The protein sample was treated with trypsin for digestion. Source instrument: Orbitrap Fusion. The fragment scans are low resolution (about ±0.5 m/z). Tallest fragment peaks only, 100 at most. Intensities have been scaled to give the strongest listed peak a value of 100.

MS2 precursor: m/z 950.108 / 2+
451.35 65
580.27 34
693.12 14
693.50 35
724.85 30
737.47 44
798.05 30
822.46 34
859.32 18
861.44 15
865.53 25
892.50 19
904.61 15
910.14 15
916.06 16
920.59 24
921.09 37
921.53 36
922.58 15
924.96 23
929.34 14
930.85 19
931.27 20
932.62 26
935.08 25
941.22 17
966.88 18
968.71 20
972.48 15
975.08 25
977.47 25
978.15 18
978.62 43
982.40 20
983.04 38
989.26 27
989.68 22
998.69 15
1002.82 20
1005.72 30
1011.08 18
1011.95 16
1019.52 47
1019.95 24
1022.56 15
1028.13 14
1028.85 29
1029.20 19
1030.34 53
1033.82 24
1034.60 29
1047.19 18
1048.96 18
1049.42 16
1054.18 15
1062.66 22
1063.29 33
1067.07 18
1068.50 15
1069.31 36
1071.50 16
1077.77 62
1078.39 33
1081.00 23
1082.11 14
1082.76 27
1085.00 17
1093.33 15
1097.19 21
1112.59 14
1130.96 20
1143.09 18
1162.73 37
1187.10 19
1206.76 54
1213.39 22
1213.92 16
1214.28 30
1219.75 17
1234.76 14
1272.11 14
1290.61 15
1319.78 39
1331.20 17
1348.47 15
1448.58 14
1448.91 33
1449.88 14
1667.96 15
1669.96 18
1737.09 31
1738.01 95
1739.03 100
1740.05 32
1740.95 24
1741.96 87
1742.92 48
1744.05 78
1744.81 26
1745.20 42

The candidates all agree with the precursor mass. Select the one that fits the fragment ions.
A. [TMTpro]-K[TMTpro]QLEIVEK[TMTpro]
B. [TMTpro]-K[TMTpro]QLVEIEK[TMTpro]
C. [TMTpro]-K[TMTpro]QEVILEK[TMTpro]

Option B, [TMTpro]-K[TMTpro]QLVEIEK[TMTpro].

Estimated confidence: 0.99
Annotated peaks: 451.35 [y1], 580.27 [y2], 693.50 [y3], 737.47 [b1], 822.46 [y4], 865.53 [b2], 921.53 [y5], 922.58 [y5 iso1], 941.22 [parent-H2O(2+)], 978.62 [b3], 1034.60 [y6], 1077.77 [b4], 1162.73 [y7], 1206.76 [b5], 1319.78 [b6], 1448.91 [b7], 1449.88 [b7 iso1]